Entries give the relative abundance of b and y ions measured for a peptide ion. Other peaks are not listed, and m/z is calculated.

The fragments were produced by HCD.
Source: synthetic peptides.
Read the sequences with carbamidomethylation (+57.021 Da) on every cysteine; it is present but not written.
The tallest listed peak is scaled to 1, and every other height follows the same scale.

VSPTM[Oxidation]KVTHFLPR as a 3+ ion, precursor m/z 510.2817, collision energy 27
175.119 0.054 y1
187.108 0.268 b2
272.172 0.071 y2
335.195 0.054 y5 2+
385.256 0.036 y3
499.301 0.018 y8 2+
532.324 0.107 y4
572.818 0.107 y9 2+
623.342 0.196 y10 2+
629.337 0.018 b11 2+
669.383 0.054 y5
671.869 1.000 y11 2+
715.385 0.232 y12 2+
770.431 0.071 y6
869.499 0.036 y7

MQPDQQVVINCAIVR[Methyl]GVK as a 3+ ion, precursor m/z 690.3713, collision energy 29
147.113 0.020 y1
260.106 0.240 b2
473.319 0.010 y4
515.795 0.020 y9 2+
572.337 0.020 y10 2+
621.871 0.050 y11 2+
671.405 0.030 y12 2+
685.472 0.020 y6
735.435 0.050 y13 2+
756.509 0.020 y7
799.464 0.100 y14 2+
856.977 0.070 y15 2+
905.504 1.000 y16 2+
916.540 0.020 y8
962.001 0.020 b17 2+
1030.583 0.060 y9
1143.667 0.060 y10
1242.735 0.060 y11
1341.803 0.020 y12

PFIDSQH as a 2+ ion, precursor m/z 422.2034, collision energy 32
156.077 1.000 y1
245.128 0.390 b2
284.135 0.050 y2
358.213 0.040 b3
371.167 0.250 y3
473.239 0.070 b4
486.194 0.300 y4
560.271 0.020 b5
599.278 0.380 y5
746.347 0.300 y6

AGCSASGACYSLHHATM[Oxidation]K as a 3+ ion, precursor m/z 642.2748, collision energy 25
129.066 0.040 b2
289.096 0.240 b3
376.129 0.050 b4
447.166 0.090 b5
534.198 0.020 b6
603.292 0.010 y5
632.284 0.050 y10 2+
667.803 0.060 y11 2+
696.313 0.340 y12 2+
739.829 0.900 y13 2+
775.348 0.540 y14 2+
818.864 1.000 y15 2+
898.879 0.130 y16 2+
927.390 0.080 y17 2+
940.467 0.010 y8
1103.530 0.010 y9

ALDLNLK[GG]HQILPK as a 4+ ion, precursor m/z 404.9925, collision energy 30
147.113 0.180 y1
185.128 0.130 b2
244.166 1.000 y2
300.155 0.080 b3
357.250 0.150 y3
368.229 0.050 y6 2+
470.334 0.030 y4
489.298 0.070 y7 2+
545.840 0.080 y8 2+
598.392 0.060 y5
602.862 0.090 y9 2+
659.404 0.020 y10 2+
716.917 0.020 y11 2+
735.451 0.170 y6